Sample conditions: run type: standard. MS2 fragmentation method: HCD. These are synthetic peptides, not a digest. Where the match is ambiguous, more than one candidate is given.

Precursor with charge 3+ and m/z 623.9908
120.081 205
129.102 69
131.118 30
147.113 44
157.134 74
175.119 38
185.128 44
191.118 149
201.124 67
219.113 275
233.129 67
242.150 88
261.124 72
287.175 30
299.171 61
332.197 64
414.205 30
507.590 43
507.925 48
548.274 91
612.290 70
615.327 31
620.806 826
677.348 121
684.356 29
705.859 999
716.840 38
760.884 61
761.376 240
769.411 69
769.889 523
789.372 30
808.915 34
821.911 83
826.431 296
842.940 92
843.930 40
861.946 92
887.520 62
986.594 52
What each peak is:
mz,ion
175.119,y1+
620.806,y10++
677.348,y11++
705.859,y12++
769.889,y13++
826.431,y14++
861.946,y15++
219.113,b2+
332.197,b3+
612.290,y10-NH3++
761.376,y13-NH3++
191.118,a2+
157.134,internal-AL-CO
185.128,internal-AL
242.150,internal-LQ
299.171,internal-LQG
120.081,imm. F
Best candidate: FALQGLPLNC[Carbamidomethyl]APC[Carbamidomethyl]PRR
Confidence: 90%
Could also be: none found
Mods: carbamidomethylation on C10 and carbamidomethylation on C13 | Chemical formula: C81H132N26O21S2 | Calculated monoisotopic mass: 1868.9502 Da | Mass error: +0.2 ppm | Precursor neutral mass: 1868.951 Da